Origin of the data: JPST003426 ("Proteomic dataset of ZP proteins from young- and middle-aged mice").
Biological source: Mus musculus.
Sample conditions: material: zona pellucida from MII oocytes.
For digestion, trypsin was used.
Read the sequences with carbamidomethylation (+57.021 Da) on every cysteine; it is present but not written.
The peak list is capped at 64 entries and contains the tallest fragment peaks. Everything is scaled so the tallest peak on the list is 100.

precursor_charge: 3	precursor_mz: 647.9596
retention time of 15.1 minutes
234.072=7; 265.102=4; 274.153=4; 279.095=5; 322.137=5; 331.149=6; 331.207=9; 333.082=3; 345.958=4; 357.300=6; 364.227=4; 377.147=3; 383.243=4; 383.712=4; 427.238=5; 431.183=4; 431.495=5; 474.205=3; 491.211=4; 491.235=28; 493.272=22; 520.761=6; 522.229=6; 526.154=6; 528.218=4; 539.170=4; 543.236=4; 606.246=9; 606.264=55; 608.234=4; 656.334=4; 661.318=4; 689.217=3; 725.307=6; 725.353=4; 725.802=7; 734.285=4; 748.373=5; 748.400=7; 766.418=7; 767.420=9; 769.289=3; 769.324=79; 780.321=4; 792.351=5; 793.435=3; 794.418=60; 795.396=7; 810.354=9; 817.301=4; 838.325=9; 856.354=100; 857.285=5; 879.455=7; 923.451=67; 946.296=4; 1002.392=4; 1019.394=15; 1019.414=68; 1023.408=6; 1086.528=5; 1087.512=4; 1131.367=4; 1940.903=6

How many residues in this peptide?
It has 16 residues.

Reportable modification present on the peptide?
No, none.

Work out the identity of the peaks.
331.207 = y3; 491.235 = y4; 606.264 = y5; 769.324 = y6; 856.354 = y7; 1019.414 = y8; 725.307 = y12(2+); 364.227 = b3; 493.272 = b4; 794.418 = b7; 923.451 = b8; 1086.528 = b9; 474.205 = y4-17; 1002.392 = y8-17; 766.418 = a7; 279.095 = internal YD; 333.082 = internal DCG; 526.154 = internal SYDC

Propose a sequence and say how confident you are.
LHLEPGFEYSYDCGVR [firm, 99%]